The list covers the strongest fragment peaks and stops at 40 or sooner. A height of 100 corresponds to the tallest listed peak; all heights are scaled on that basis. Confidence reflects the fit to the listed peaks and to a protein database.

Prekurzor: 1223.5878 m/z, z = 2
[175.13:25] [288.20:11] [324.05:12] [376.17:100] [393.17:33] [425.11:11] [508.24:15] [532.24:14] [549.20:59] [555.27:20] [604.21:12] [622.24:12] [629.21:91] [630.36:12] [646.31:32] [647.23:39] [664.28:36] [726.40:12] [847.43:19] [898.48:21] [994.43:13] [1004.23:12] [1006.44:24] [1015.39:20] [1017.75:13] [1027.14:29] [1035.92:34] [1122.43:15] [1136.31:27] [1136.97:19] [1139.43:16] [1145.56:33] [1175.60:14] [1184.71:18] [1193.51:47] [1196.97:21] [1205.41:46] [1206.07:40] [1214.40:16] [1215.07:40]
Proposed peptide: LLGDRYEYEVITTNDDRW[+31.9898]R
Match confidence: 0.40
Measured neutral mass: 2445.161 Da
Assignments: 175.13: y1, 393.17: y2, 549.20: y3, 664.28: y4, 994.43: y7, 555.27: b5, 847.43: b7, 1139.43: b9, 376.17: y2-NH3, 532.24: y3-NH3, 646.31: y4-H2O, 647.23: y4-NH3, 1122.43: b9-NH3, 1214.40: prec-H2O++

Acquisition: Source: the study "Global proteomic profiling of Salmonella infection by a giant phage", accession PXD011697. Taxon: Salmonella phage SPN3US. Sample details: material: cells; medium: M9CA medium with glucose. Digestion: trypsin. For these measurements the instrument was Orbitrap Fusion Lumos. Low-resolution MS/MS; allow 0.5 m/z on fragment masses.